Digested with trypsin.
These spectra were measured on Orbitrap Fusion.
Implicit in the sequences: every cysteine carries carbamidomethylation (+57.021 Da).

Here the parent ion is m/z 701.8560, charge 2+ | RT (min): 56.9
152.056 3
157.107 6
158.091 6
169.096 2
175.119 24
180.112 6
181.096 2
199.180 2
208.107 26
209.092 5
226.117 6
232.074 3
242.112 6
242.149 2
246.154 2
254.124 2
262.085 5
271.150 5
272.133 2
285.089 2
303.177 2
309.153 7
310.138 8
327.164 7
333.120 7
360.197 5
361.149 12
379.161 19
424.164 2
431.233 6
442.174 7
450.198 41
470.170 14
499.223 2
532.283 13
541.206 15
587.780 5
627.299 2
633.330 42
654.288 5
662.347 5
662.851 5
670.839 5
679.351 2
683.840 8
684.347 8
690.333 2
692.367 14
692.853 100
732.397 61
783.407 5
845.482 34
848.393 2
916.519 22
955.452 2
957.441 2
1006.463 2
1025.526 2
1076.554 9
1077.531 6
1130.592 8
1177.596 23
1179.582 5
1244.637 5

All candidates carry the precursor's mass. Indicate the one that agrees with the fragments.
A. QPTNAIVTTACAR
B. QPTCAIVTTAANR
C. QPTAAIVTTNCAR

B; QPTCAIVTTAANR.

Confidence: secure
Ions assigned: 692.853 p-H2O++, 732.397 y(7)+, 633.330 y(6)+, 845.482 y(8)+, 208.107 b(2)-H2O+, 175.119 y(1)+, 1177.596 y(11)+, 916.519 y(9)+, 541.206 b(5)-NH3+, 470.170 b(4)-NH3+, 532.283 y(5)+, 1076.554 y(10)+, 310.138 b(3)-NH3+, 327.164 b(3)+, 333.120 internal TCA, 309.153 b(3)-H2O+, 158.091 y(1)-NH3+, 431.233 y(4)+, 226.117 b(2)+, 157.107 y(1)-H2O+, 209.092 b(2)-NH3+, 360.197 y(3)+, 262.085 internal TC, 654.288 b(6)-NH3+, 271.150 y(2)-H2O+, 232.074 internal CA, 272.133 y(2)-NH3+, 955.452 b(9)-NH3+